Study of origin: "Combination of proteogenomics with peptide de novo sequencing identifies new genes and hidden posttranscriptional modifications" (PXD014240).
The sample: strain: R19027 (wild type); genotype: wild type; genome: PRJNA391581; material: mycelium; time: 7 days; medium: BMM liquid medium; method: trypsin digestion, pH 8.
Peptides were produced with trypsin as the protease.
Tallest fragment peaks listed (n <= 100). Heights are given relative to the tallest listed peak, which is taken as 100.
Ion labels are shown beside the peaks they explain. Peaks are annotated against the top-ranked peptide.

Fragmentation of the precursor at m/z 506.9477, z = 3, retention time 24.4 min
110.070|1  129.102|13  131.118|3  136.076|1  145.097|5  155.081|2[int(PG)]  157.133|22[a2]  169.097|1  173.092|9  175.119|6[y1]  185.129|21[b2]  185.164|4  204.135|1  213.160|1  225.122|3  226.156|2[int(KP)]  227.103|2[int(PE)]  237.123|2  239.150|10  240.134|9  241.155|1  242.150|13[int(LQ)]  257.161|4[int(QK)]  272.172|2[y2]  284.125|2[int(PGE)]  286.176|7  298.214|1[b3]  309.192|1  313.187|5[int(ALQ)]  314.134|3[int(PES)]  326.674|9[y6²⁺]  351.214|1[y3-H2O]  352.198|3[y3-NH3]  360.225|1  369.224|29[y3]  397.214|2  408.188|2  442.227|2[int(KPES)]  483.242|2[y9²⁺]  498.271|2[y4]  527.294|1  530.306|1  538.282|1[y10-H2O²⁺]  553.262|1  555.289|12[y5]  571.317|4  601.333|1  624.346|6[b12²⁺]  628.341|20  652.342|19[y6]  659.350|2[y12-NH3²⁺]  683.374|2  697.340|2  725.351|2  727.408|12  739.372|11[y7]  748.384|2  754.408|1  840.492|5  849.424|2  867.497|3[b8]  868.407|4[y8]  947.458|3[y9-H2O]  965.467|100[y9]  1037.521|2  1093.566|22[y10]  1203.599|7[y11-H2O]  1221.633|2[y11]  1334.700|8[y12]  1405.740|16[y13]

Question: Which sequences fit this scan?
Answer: IALQKPESPGEPPR - secure
Likely interfering peptide: TALVGPNGVGK (2+), giving b2 173.09, y2 204.14, b3 286.18, y4 360.23, y6 571.32, y7 628.34, y8 727.41, y9 840.49